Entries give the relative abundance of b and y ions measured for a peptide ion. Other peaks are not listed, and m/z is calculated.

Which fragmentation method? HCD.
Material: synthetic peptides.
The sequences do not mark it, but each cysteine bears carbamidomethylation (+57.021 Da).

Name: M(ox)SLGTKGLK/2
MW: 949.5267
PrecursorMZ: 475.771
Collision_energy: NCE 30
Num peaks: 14
147.113 699 y1
235.075 431 b2
260.197 155 y2
302.195 27 y6^2
317.218 227 y3
348.159 282 b3
358.737 140 y7^2
402.253 95 y8^2
445.313 72 y4
546.361 119 y5
603.382 999 y6
691.344 112 b7
716.466 618 y7
803.499 339 y8

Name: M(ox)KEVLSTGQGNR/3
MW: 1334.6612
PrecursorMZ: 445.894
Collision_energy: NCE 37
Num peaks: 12
175.119 299 y1
237.625 27 y4^2
276.138 198 b2
289.162 66 y2
346.183 745 y3
405.180 295 b3
474.242 370 y4
504.249 437 b4
531.263 999 y5
617.333 85 b5
632.311 325 y6
719.343 350 y7

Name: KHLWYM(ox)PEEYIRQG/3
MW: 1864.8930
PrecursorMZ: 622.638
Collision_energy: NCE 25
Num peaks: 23
204.098 51 y2
266.161 107 b2
318.677 49 y5^2
360.199 218 y3
379.245 265 b3
438.215 462 b6^2
473.283 152 y4
486.742 67 b7^2
496.246 825 y8^2
551.263 309 b8^2
565.325 106 b4
569.763 205 y9^2
615.784 224 b9^2
636.346 424 y5
651.295 84 y10^2
697.316 57 b10^2
728.388 371 b5
744.335 136 y11^2
765.389 709 y6
800.877 52 y12^2
875.423 427 b6
894.432 115 y7
991.484 999 y8

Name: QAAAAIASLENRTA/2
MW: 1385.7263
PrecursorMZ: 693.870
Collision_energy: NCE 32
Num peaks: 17
200.103 296 b2
271.140 266 b3
342.177 173 b4
413.214 138 b5
461.247 183 y4
526.298 34 b6
590.289 122 y5
649.347 42 b13^2
684.367 65 b8
703.373 142 y6
790.405 508 y7
861.442 999 y8
974.527 559 y9
1045.564 485 y10
1116.601 376 y11
1187.638 397 y12
1258.675 56 y13

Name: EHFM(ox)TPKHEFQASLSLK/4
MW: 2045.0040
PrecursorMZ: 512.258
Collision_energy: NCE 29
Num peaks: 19
147.113 230 y1
260.197 76 y2
267.109 126 b2
274.176 52 y5^2
347.229 148 y3
414.177 45 b3
434.197 138 b10^3
460.313 102 y4
476.884 63 b11^3
511.779 999 y9^2
547.345 445 y5
577.258 176 b9^2
593.975 158 y15^3
618.382 596 y6
644.356 43 y11^2
650.793 164 b10^2
692.883 40 y12^2
714.822 71 b11^2
746.441 162 y7

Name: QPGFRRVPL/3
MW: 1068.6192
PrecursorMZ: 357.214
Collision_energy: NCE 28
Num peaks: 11
132.102 10 y1
229.155 279 y2
320.716 31 y5^2
328.223 12 y3
394.250 70 y6^2
421.243 4 b7^2
422.761 999 y7^2
469.770 37 b8^2
471.288 443 y8^2
484.324 26 y4
586.310 11 b5

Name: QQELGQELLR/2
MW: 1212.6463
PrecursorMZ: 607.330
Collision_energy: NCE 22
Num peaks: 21
175.119 183 y1
257.124 142 b2
288.203 150 y2
329.698 5 y5^2
386.167 60 b3
401.287 125 y3
414.751 42 y7^2
479.272 77 y8^2
499.251 39 b4
530.330 245 y4
543.301 30 y9^2
556.273 26 b5
658.388 152 y5
684.331 8 b6
715.410 999 y6
813.374 8 b7
828.494 283 y7
926.458 8 b8
957.536 276 y8
1039.542 16 b9
1085.595 4 y9

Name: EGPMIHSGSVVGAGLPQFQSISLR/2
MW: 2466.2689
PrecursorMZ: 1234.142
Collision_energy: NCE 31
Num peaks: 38
175.119 150 y1
187.071 9 b2
284.124 117 b3
288.203 41 y2
375.235 175 y3
415.165 168 b4
488.319 48 y4
528.249 116 b5
575.351 156 y5
665.308 430 b6
703.410 115 y6
752.340 227 b7
809.361 89 b8
850.478 88 y7
896.393 147 b9
970.521 491 y19^2
995.461 149 b10
1027.063 83 y20^2
1075.589 999 y9
1090.544 9 b22^2
1094.530 230 b11
1141.110 111 y22^2
1151.551 74 b12
1169.620 94 y23^2
1188.674 105 y10
1222.589 121 b13
1245.695 371 y11
1279.610 77 b14
1316.732 150 y12
1373.754 730 y13
1392.694 205 b15
1472.822 433 y14
1571.890 125 y15
1617.805 12 b17
1658.922 102 y16
1715.944 298 y17
1802.976 433 y18
1940.035 289 y19

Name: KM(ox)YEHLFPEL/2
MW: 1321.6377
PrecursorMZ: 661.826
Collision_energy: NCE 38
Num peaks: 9
132.102 207 y1
353.155 512 b5^2
358.197 999 y3
409.697 218 b6^2
505.266 126 y4
568.244 116 b4
705.302 552 b5
818.387 232 b6
965.455 231 b7